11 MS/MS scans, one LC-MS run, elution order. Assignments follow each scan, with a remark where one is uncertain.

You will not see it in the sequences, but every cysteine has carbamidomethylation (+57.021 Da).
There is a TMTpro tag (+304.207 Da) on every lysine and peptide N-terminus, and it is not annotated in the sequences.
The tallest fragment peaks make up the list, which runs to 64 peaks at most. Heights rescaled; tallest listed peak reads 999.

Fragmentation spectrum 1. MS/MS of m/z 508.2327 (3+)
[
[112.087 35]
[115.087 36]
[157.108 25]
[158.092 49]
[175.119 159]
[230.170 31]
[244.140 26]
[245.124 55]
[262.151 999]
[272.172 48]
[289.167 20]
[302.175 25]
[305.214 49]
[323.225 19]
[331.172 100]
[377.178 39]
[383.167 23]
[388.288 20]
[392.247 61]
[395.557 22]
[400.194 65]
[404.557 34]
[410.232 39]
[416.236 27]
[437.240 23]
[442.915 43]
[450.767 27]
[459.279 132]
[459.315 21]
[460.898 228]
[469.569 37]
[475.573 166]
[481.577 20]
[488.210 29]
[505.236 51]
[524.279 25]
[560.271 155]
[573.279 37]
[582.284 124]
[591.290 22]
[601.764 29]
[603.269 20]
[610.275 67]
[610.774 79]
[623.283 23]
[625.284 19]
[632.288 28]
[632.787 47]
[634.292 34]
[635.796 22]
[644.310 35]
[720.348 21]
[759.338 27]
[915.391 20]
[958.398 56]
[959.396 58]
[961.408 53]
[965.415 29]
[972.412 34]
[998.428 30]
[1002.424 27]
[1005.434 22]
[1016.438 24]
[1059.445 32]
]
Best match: STS[Phospho]SDRQDSR
Estimated confidence: very low, 35%
Lower-ranked matches: ST[Phospho]SSDRQDSR, very low, 35%; STSS[Phospho]DRQDSR, very low, 30%
Peak assignments for the first candidate:
y1+	175.119
y2+	262.151
y3+	377.178
y4+	505.236
y5++	331.172
b1+	392.247
y1-H2O+	157.108
y1-NH3+	158.092
y2-H2O+	244.140
y2-NH3+	245.124
y4-NH3+	488.210
y5-NH3+	644.310
y6-NH3+	759.338
b8-H3PO4++	582.284
parent-H3PO4+++	475.573
internal DRQ	400.194
R-NH3 immonium	112.087
whole tag	305.214

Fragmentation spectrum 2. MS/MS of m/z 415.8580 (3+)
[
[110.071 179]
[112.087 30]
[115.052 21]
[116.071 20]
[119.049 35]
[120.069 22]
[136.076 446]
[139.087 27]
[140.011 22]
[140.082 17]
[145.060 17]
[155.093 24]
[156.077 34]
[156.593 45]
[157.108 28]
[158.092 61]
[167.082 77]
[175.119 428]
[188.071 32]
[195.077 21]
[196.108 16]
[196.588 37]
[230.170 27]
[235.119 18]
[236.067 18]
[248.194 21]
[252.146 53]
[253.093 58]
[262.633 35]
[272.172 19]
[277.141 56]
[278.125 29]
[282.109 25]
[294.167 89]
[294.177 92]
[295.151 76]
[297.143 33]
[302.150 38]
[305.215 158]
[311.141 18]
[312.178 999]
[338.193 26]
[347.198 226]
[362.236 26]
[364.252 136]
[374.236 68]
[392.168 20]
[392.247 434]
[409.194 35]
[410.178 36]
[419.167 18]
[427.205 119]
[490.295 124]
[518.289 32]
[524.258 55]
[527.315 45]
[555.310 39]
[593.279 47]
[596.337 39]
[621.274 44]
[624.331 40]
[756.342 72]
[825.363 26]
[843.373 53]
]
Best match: SYS[Phospho]PDHR
Estimated confidence: very high, 99%
Bond coverage: 6 of 6; Stretches of unproven order: none
Peak assignments:
y1+	175.119
y2+	312.178
y2++	156.593
y3+	427.205
y4+	524.258
y4++	262.633
b1+	392.247
b2+	555.310
y1-H2O+	157.108
y1-NH3+	158.092
y2-H2O+	294.167
y2-NH3+	295.151
y3-H2O+	409.194
y5-H3PO4+	593.279
y5-H3PO4++	297.143
y6-H3PO4+	756.342
b3-H3PO4+	624.331
a1+	364.252
a2+	527.315
parent-NH3+++	410.178
internal DH	253.093
H immonium	110.071
R-NH3 immonium	112.087
Y immonium	136.076
whole tag	305.215

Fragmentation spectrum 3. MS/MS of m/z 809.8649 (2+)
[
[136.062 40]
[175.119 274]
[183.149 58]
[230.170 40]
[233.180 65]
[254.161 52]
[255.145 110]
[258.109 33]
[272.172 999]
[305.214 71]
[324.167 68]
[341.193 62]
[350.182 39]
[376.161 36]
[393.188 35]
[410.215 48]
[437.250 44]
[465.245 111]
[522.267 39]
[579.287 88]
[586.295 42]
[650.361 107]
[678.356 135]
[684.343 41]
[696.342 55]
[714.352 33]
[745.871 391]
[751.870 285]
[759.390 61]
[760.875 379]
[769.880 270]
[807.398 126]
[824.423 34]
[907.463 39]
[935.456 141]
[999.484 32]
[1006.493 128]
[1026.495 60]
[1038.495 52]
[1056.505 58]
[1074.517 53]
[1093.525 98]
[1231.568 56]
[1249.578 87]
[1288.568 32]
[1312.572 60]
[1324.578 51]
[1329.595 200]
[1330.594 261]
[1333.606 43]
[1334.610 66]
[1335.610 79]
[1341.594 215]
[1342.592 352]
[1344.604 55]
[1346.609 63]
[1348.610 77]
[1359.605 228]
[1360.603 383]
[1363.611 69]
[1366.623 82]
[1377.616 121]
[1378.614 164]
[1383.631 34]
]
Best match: CGGVEQASSS[Phospho]PR
Estimated confidence: very high, 98%
Bond coverage: 10 of 11; Stretches of unproven order: S9-S10
Peak assignments:
y1+	175.119
y2+	272.172
b1+	465.245
b2+	522.267
b3+	579.287
b4+	678.356
b5+	807.398
b6+	935.456
b7+	1006.493
b8+	1093.525
y2-H2O+	254.161
y2-NH3+	255.145
y3-H3PO4+	341.193
y6-H3PO4+	586.295
y7-H3PO4+	714.352
y10-H3PO4+	999.484
y11-H3PO4+	1056.505
b10-H3PO4+	1249.578
a1+	437.250
a4+	650.361
a6+	907.463
parent-H3PO4++	760.875
whole tag	305.214

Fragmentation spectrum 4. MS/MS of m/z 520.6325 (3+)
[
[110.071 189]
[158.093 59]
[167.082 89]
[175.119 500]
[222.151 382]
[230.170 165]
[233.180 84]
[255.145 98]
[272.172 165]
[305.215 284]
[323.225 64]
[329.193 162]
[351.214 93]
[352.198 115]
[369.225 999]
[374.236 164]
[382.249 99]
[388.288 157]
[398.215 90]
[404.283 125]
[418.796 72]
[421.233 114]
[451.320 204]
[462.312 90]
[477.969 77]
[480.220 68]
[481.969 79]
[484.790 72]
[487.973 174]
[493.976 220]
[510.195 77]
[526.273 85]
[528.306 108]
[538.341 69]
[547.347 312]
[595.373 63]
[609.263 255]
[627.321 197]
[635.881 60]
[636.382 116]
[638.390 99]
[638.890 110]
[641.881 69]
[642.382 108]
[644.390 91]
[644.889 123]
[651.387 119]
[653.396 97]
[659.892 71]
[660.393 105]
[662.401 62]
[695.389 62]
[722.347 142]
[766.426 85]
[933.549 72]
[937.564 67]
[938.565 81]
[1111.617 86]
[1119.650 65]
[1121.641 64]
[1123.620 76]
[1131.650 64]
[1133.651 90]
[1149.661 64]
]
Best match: VKSST[Phospho]PPR
Estimated confidence: moderate, 75%
Lower-ranked matches: VKSS[Phospho]TPPR, very low, 20%
Peak assignments for the first candidate:
y1+	175.119
y2+	272.172
y3+	369.225
b1+	404.283
b2++	418.796
b3++	462.312
y1-NH3+	158.093
y2-NH3+	255.145
y3-H2O+	351.214
y3-NH3+	352.198
b5-H3PO4++	547.347
parent-H3PO4+++	487.973
whole tag	305.215

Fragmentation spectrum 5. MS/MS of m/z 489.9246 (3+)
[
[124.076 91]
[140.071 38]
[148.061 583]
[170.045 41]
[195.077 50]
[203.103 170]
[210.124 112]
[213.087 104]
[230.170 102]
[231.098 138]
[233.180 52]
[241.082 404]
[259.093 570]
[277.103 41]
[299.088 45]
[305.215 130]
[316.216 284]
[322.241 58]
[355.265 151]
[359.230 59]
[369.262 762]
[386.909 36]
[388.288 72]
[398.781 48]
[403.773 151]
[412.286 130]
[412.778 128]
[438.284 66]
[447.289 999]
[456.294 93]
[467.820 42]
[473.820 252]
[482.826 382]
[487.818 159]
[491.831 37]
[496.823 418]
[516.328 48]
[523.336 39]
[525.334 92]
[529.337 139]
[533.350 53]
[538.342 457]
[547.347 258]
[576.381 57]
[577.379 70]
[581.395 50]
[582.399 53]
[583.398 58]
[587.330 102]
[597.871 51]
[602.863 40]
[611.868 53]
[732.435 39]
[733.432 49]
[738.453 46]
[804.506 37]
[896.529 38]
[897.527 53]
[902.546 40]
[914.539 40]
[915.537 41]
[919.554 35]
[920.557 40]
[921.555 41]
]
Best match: KSS[Phospho]VTEE
Estimated confidence: moderate, 65%
Lower-ranked matches: KS[Phospho]SVTEE, very low, 30%
Peak assignments for the first candidate:
y1+	148.061
y2+	277.103
b1++	369.262
b2++	412.778
y2-H2O+	259.093
b2-H2O++	403.773
b3-H3PO4++	447.289
b4-H3PO4++	496.823
b5-H3PO4++	547.347
b5-H2O++	587.330
b6-H3PO4++	611.868
internal TE-CO	203.103
internal TE-H2O	213.087
internal TE	231.098
whole tag	305.215

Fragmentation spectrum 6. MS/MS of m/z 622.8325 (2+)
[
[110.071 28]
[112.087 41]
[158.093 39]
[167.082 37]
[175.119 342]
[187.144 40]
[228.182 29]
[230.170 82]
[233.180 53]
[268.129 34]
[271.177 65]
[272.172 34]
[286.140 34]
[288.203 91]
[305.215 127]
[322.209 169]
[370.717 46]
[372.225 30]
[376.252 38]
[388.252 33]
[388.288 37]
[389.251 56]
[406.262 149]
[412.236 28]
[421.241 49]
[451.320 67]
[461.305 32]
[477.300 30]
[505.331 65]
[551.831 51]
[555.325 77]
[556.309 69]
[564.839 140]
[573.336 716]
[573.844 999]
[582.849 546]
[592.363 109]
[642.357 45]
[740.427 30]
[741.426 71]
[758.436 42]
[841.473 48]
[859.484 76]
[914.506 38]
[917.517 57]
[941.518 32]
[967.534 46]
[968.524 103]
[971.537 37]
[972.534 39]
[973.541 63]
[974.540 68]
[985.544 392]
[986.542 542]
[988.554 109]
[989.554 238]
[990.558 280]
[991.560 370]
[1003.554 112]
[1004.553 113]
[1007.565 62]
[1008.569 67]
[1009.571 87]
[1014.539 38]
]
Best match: TVS[Phospho]PSTIR
Estimated confidence: high, 95%
Bond coverage: 6 of 7; Stretches of unproven order: P4-S5
Peak assignments:
y1+	175.119
y2+	288.203
y3+	389.251
y5+	573.336
b1+	406.262
b2+	505.331
y1-NH3+	158.093
y2-NH3+	271.177
y3-NH3+	372.225
y5-H2O+	555.325
y5-NH3+	556.309
y6-H3PO4+	642.357
y7-H3PO4+	741.426
b5-H3PO4+	758.436
b6-H3PO4+	859.484
parent-H3PO4++	573.844
internal PST-H2O	268.129
internal PST	286.140
R-NH3 immonium	112.087
whole tag	305.215

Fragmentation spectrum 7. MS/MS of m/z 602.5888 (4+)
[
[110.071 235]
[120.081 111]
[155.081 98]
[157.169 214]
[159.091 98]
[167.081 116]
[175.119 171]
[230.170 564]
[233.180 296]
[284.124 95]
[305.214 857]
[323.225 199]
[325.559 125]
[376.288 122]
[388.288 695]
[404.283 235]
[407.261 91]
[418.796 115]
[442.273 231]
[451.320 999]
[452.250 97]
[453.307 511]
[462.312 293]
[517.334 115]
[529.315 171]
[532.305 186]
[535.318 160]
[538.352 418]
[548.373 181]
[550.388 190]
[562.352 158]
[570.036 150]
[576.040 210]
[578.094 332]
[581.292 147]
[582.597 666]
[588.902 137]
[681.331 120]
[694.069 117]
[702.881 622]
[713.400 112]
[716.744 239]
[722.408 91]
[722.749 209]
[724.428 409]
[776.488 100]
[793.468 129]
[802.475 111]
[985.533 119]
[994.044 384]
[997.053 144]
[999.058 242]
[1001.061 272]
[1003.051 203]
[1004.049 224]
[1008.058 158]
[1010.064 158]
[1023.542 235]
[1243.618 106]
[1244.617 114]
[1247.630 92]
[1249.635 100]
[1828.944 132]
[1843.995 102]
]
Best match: VKS[Phospho]PQRPSDWSK
Estimated confidence: very high, 99%
Bond coverage: 7 of 11; Stretches of unproven order: P4-R6, P7-D9
Peak assignments:
y1+	451.320
y2+	538.352
y3+	724.428
y6+	1023.542
y9++	702.881
b1+	404.283
b2++	418.796
b3-H3PO4++	453.307
b9-H3PO4++	793.468
a1+	376.288
parent-H3PO4++++	578.094
internal PQRPSD	681.331
W immonium	159.091
whole tag	305.214

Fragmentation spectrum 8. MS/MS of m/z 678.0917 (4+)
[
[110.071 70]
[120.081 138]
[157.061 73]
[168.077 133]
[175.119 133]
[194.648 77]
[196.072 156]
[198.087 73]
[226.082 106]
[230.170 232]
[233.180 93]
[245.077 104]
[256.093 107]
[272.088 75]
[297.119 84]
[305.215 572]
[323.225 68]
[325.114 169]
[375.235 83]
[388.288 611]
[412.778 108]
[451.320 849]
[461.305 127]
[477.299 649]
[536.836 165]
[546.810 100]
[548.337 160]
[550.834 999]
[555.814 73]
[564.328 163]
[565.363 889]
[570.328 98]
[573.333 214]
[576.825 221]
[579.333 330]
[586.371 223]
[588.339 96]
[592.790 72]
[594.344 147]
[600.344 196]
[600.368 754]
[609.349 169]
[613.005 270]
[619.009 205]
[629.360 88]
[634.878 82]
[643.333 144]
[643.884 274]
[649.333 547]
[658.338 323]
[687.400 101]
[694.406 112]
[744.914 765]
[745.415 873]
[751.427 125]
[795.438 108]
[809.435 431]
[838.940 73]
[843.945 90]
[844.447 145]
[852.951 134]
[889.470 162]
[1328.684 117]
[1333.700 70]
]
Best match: SKEFVSSDESSS[Phospho]GENK
Estimated confidence: low, 40%
Lower-ranked matches: SKEFVSSDESS[Phospho]SGENK, very low, 30%; SKEFVSSDES[Phospho]SSGENK, very low, 30%
Peak assignments for the first candidate:
y1+	451.320
y2+	565.363
y3+	694.406
y4+	751.427
b2++	412.778
b3++	477.299
b4++	550.834
b5++	600.368
b6++	643.884
b7++	687.400
b8++	744.914
b9++	809.435
b10++	852.951
y2-NH3+	548.337
b6-H2O++	634.878
b10-H2O++	843.945
internal DE	245.077
F immonium	120.081
whole tag	305.215
b8++ isotope	745.415
b10-H2O++ isotope	844.447

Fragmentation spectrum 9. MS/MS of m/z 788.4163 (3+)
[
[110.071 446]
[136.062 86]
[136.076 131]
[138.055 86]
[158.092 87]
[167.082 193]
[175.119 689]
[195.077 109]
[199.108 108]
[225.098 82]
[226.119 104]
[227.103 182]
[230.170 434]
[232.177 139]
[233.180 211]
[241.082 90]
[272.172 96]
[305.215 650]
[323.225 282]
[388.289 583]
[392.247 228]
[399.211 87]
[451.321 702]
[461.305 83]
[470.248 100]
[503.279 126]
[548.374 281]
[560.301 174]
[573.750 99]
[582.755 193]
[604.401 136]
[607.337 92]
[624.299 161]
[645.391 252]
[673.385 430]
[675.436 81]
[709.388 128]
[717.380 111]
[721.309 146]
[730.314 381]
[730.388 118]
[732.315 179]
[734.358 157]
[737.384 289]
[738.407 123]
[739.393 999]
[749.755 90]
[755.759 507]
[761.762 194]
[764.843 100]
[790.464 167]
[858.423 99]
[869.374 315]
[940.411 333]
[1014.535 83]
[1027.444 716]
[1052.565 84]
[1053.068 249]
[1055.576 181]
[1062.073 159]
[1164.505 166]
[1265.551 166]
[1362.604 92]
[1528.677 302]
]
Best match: SVLADQGKSFAT[Phospho]ASHR
Estimated confidence: moderate, 65%
Lower-ranked matches: SVLADQGKS[Phospho]FATASHR, very low, 30%
Peak assignments for the first candidate:
y1+	175.119
y3+	399.211
y4+	470.248
y7+	869.374
b1+	392.247
b3+	604.401
b4+	675.436
b5+	790.464
y1-NH3+	158.092
y8-H3PO4+	858.423
y11-H3PO4++	738.407
parent-H3PO4+++	755.759
H immonium	110.071
whole tag	305.215

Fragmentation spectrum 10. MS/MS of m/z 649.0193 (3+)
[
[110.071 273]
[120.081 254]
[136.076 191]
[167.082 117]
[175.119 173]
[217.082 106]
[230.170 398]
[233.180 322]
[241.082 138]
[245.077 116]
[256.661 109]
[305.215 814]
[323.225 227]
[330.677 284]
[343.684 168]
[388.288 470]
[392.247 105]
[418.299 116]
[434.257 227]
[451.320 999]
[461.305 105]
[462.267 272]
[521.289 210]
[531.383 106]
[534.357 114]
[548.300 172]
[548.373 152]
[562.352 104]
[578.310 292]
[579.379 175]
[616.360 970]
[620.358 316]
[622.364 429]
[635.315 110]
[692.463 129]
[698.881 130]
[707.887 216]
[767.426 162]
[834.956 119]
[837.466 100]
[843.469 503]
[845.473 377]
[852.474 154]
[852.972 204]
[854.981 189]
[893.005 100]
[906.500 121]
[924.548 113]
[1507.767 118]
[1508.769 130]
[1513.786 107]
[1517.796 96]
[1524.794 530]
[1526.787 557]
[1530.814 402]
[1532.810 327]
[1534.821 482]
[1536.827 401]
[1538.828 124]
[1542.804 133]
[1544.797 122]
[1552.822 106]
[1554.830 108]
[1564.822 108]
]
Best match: SEVFRYS[Phospho]LQK
Estimated confidence: very high, 99%
Bond coverage: 8 of 9; Stretches of unproven order: Y6-S7
Peak assignments:
y1+	451.320
y2+	579.379
y3+	692.463
b1+	392.247
b2+	521.289
b3+	620.358
b4+	767.426
b5++	462.267
y2-NH3+	562.352
y5-H3PO4+	924.548
b5-NH3+	906.500
b7-H3PO4++	578.310
b9-H3PO4++	698.881
parent-H3PO4+++	616.360
F immonium	120.081
Y immonium	136.076
whole tag	305.215

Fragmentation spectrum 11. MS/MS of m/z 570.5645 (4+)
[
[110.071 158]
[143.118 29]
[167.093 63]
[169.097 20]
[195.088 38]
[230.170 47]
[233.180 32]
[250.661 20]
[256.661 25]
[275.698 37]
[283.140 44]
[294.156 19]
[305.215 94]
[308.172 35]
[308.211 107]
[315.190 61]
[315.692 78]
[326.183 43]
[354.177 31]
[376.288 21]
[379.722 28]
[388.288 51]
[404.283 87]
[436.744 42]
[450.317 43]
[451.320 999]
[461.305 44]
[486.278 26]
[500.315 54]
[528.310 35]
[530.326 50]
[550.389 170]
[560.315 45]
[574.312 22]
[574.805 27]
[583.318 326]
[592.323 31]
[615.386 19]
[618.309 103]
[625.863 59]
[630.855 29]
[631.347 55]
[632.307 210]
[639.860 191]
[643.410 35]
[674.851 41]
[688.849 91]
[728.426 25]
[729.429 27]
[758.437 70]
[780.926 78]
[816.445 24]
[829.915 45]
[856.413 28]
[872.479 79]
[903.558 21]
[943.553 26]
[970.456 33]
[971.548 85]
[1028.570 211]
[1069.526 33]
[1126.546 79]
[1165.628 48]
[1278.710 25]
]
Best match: VGS[Phospho]LDNVGHLPAGGAVK
Estimated confidence: very high, 99%
Bond coverage: 11 of 16; Stretches of unproven order: S3-D5, P11-G14
Peak assignments:
y1+	451.320
y2+	550.389
y2++	275.698
y7+	903.558
b1+	404.283
b2+	461.305
b5+	856.413
b6+	970.456
b7+	1069.526
b8+	1126.546
b9++	632.307
b10++	688.849
b14++	829.915
y8-NH3++	500.315
b3-H3PO4+	530.326
b4-H3PO4+	643.410
b5-H3PO4+	758.437
b6-H3PO4+	872.479
b7-H3PO4+	971.548
b8-H3PO4+	1028.570
b9-H3PO4+	1165.628
b9-H3PO4++	583.318
b10-H3PO4+	1278.710
b10-H3PO4++	639.860
b14-H3PO4++	780.926
b15-H3PO4++	816.445
a1+	376.288
internal GH-CO	167.093
internal PA	169.097
internal GH	195.088
internal PAGG	283.140
internal VGH	294.156
internal GHL	308.172
internal PAGGA	354.177
H immonium	110.071
whole tag	305.215

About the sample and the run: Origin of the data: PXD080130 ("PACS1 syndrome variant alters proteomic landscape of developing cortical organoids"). The sample originates from Homo sapiens. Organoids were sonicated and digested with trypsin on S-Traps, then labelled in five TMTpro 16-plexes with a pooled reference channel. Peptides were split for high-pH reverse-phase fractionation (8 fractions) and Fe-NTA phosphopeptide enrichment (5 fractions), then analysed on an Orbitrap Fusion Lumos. Experimental condition: material: cortical organoids. The proteins had been digested by trypsin. The peptide ions were fragmented by HCD; the mass spectrometer was Orbitrap Fusion Lumos.